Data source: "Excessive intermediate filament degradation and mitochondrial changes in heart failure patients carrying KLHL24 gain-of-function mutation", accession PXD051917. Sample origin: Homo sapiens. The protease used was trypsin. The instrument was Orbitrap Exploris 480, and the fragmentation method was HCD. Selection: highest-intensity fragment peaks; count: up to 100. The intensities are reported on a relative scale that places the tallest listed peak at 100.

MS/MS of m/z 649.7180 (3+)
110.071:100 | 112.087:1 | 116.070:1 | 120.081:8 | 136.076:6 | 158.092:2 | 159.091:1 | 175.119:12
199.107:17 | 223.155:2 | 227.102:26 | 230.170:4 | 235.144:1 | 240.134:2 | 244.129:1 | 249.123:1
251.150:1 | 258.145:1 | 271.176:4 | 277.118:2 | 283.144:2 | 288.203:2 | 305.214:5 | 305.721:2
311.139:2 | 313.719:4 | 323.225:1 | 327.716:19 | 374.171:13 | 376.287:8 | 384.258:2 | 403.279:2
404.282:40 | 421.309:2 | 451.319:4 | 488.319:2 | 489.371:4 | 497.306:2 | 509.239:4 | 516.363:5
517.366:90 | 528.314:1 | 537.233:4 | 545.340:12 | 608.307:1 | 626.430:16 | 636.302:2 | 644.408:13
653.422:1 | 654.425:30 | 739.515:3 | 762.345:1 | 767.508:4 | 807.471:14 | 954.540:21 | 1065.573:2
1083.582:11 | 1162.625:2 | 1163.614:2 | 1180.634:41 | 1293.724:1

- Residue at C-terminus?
  The residue is arginine (R).

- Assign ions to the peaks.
  175.12 y1; 288.20 y2; 488.32 y4; 545.34 y5; 644.41 y6; 807.47 y7; 954.54 y8; 1083.58 y9; 1180.63 y10; 1293.72 y11; 404.28 b1; 517.37 b2; 654.43 b3; 327.72 b3(2+); 767.51 b4; 384.26 b4(2+); 497.31 b6(2+); 158.09 y1-NH3; 271.18 y2-NH3; 528.31 y5-NH3; 1065.57 y9-H2O; 1162.63 y10-H2O; 1163.61 y10-NH3; 376.29 a1; 489.37 a2; 626.43 a3; 739.52 a4; 199.11 int(PE-CO); 223.16 int(LH-CO); 227.10 int(PE); 240.13 int(GSI-H2O); 244.13 int(VGS); 249.12 int(EF-CO); 251.15 int(LH); 258.15 int(GSI); 277.12 int(EF); 283.14 int(FY-CO); 311.14 int(FY); 374.17 int(PEF); 537.23 int(PEFY); 636.30 int(PEFYV); 110.07 imm(H); 112.09 imm(R-NH3); 120.08 imm(F); 136.08 imm(Y); 305.21 cleaved tag

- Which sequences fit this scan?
  (+304.21)-VLHIPEFYVGSILR, 0.99

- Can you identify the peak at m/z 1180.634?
  Assignment for m/z 1180.634: y10, i.e. the last 10 residues (PEFYVGSILR), charge 1+.

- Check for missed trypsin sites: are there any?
  No missed cleavages.

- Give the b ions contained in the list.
  b1, b2, b3, b4 and b6.